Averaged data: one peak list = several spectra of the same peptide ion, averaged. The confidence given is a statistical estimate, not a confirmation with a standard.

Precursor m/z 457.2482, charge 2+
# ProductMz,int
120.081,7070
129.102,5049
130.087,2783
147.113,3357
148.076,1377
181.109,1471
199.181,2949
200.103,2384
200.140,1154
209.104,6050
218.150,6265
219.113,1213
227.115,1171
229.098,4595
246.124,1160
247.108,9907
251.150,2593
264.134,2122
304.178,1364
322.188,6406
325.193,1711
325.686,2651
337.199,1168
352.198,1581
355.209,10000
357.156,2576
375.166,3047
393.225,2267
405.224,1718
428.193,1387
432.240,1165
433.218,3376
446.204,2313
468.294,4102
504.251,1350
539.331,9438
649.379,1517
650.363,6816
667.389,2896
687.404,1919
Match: (fo)-FAQAIHAK
Certainty: 99%
Runners-up: none found
Protein match: Isocitrate lyase (aceA, P0A9G6); Residues: 301-308; Protein's organism: Escherichia coli; Stretches of unproven order: F1-A2
Identified fragments:
| m/z | ion |
|---|---|
| 120.081 | imm. F |
| 129.102 | y1-H2O |
| 130.087 | y1-NH3 |
| 147.113 | y1 |
| 148.076 | a1 |
| 181.109 | internal HA-CO |
| 200.103 | internal AQ |
| 200.140 | y2-H2O |
| 209.104 | internal HA |
| 218.150 | y2 |
| 219.113 | a2 |
| 229.098 | b2-H2O |
| 247.108 | b2 |
| 251.150 | internal IH |
| 322.188 | internal AIH |
| 325.686 | y6-NH3++ |
| 337.199 | y3-H2O |
| 355.209 | y3 |
| 357.156 | b3-H2O |
| 375.166 | b3 |
| 393.225 | internal AIHA |
| 428.193 | b4-H2O |
| 446.204 | b4 |
| 468.294 | y4 |
| 539.331 | y5 |
| 650.363 | y6-NH3 |
| 667.389 | y6 |

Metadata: The sample was sourced from Escherichia coli. Fragmentation | HCD.